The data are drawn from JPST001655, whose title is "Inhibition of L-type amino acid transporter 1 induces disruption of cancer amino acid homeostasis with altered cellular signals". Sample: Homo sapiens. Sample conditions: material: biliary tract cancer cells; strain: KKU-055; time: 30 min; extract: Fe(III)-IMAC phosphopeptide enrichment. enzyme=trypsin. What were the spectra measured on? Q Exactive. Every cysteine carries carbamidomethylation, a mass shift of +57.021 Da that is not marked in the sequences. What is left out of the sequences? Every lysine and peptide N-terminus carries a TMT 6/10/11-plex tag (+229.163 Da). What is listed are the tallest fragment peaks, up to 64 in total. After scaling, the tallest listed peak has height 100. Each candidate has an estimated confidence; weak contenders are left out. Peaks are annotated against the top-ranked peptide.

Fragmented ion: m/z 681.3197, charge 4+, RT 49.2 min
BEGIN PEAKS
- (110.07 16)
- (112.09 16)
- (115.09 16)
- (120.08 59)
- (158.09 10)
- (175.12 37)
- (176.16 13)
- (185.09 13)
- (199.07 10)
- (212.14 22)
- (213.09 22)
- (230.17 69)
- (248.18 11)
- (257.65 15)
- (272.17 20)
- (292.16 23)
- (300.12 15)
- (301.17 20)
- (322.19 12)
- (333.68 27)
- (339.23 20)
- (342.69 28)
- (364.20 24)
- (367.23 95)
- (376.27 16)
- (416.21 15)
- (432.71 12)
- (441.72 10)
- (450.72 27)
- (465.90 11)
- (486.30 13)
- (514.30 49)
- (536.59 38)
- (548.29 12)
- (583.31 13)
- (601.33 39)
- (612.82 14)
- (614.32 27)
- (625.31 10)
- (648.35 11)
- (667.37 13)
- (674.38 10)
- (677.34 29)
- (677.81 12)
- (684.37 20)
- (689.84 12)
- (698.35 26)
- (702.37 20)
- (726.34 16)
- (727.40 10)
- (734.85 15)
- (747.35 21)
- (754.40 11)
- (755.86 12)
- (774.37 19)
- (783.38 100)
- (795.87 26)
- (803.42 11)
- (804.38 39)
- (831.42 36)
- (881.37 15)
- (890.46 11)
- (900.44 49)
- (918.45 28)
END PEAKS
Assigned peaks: 110.07 immonium H, 112.09 immonium R-NH3, 120.08 immonium F, 158.09 y1-NH3, 175.12 y1, 185.09 int(PD-CO), 213.09 int(PD), 230.17 tag ion, 257.65 b2++, 272.17 y2, 292.16 b3-H2O++, 301.17 b3++, 339.23 a1, 342.69 b4-H2O++, 364.20 y6++, 367.23 b1, 416.21 b5++, 450.72 b6-H2O++, 486.30 a2, 514.30 b2, 583.31 b3-H2O, 601.33 b3, 674.38 a4, 684.37 b4-H2O, 698.35 y12-H3PO4++, 702.37 b4, 727.40 y6, 755.86 y13-H3PO4++, 803.42 a5, 804.38 y14-H3PO4++, 831.42 b5, 890.46 a6, 900.44 b6-H2O, 918.45 b6
Possible sequences:
1) HFSTESVPDEEGRQS(ph)PAMRPR: 99%
Modifications: phosphorylation on S15; Intensity explained: 61%; Bonds covered: 9 of 20; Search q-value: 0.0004; Source protein: Microtubule-associated serine/threonine-protein kinase 2 (MAST2, Q6P0Q8); Position in protein: 276-296; Taxon: Homo sapiens; Observed mass: 2721.250 Da